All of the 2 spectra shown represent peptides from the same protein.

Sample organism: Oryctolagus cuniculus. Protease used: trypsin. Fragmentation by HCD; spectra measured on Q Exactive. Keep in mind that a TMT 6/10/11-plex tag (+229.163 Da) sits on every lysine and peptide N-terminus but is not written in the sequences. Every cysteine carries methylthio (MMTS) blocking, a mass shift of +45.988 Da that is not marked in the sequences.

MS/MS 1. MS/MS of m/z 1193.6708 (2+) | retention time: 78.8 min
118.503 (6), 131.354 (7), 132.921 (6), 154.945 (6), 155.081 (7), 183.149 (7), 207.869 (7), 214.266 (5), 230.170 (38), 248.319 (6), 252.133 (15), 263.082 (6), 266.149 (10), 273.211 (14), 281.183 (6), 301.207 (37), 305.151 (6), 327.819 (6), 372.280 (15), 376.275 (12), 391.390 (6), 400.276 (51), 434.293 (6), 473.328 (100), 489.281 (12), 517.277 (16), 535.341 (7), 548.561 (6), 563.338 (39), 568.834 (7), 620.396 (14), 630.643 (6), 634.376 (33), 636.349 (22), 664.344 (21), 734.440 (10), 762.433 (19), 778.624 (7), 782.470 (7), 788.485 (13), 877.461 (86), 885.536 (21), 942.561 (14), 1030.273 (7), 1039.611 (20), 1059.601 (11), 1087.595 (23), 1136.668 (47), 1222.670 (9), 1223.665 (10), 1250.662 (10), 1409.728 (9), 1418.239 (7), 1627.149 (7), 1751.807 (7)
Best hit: AVYAQDPLYPPGPPAFPK
Match confidence: confident
Ion assignments: 155.081 int PG, 230.170 cleaved tag, 252.133 int PPG, 266.149 int PPA, 273.211 a1, 301.207 b1, 372.280 a2, 376.275 y1, 400.276 b2, 473.328 y2, 517.277 int PPGPPA, 535.341 a3, 563.338 b3, 568.834 y9 2+, 620.396 y3, 634.376 b4, 734.440 a5, 762.433 b5, 788.485 y5, 877.461 b6, 885.536 y6, 942.561 y7, 1039.611 y8, 1059.601 a8, 1087.595 b8, 1136.668 y9, 1222.670 a9, 1223.665 a9 isotope, 1250.662 b9

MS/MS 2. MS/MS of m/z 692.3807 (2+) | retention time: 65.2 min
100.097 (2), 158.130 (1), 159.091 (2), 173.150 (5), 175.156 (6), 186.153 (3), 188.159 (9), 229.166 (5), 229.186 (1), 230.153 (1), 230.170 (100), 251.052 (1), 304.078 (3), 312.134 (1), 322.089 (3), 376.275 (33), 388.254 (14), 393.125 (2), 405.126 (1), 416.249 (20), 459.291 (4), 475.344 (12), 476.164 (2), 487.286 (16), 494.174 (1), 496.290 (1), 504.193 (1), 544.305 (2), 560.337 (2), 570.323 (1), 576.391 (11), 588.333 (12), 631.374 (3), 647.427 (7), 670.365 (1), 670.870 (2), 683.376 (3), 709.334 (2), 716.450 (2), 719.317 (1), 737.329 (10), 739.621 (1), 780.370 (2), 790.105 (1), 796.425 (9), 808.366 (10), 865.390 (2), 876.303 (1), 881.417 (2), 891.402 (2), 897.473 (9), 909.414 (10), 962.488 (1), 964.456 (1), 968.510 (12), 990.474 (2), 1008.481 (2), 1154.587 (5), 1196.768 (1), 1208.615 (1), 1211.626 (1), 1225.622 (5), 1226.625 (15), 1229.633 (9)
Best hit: WATCATVK
Match confidence: confident
Ion assignments: 159.091 imm. W, 230.170 cleaved tag, 251.052 int TC, 304.078 int ATC-H2O, 322.089 int ATC, 376.275 y1, 388.254 a1, 393.125 int ATCA, 416.249 b1, 459.291 a2, 475.344 y2, 487.286 b2, 560.337 a3, 570.323 b3-H2O, 576.391 y3, 588.333 b3, 647.427 y4, 683.376 prec-H2O 2+, 709.334 a4, 719.317 b4-H2O, 737.329 b4, 780.370 a5, 796.425 y5, 808.366 b5, 881.417 a6, 891.402 b6-H2O, 897.473 y6, 909.414 b6, 968.510 y7, 990.474 b7-H2O, 1008.481 b7

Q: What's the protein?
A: Titin (Q28733).